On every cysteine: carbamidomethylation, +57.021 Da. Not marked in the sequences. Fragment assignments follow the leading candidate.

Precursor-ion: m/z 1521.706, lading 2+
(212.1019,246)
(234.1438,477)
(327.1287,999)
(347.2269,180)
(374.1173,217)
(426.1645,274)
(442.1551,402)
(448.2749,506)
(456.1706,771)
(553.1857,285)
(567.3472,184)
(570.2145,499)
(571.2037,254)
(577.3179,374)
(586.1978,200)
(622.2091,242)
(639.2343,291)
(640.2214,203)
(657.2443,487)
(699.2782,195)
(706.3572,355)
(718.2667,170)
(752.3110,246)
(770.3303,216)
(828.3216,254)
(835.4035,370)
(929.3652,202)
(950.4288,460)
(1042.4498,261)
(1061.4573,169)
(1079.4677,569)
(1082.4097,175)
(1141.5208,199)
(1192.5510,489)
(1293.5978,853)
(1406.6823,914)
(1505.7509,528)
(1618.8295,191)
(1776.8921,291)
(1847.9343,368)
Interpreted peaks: internal PN = 212.10; y(2) = 234.14; internal DPN = 327.13; y(3) = 347.23; internal EDE = 374.12; b(3) = 426.16; internal DPND = 442.16; y(4) = 448.27; internal PNDE = 456.17; internal PNDEN = 570.21; y(5) = 577.32; internal PNDENS = 657.24; y(6) = 706.36; y(7) = 835.40; y(8) = 950.43; y(9)-H2O = 1061.46; y(9) = 1079.47; b(9) = 1082.41; y(10) = 1192.55; y(11) = 1293.60; y(12) = 1406.68; y(13) = 1505.75; y(14) = 1618.83; y(16) = 1776.89; y(17) = 1847.93
Suggested sequence: YFDPNDENSIASAIVLTIEDEEETISK [near certain, 99%]
Modified residues: none; Elemental formula: C132H204N30O52; Calculated monoisotopic mass: 3041.4241 Da; Intensity explained: 77%; Bond coverage: 17 of 26; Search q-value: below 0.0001; From protein: Candidate alpha-glycosyltransferase Glycosyltransferase family 4 (Fjoh_0340, A5FN35); Residues: 310-336; Organism: Flavobacterium johnsoniae

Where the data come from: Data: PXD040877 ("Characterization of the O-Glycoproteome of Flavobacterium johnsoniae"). Source species: Flavobacterium johnsoniae UW101. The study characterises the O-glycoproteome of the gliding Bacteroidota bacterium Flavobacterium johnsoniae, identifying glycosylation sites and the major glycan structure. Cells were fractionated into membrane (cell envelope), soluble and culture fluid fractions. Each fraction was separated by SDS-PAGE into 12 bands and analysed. Sample conditions: strain: UW101; material: soluble fraction; extract: SDS-PAGE gel bands, trypsin digest. Protease for the digest: trypsin. The measurements were made on Orbitrap Fusion Lumos.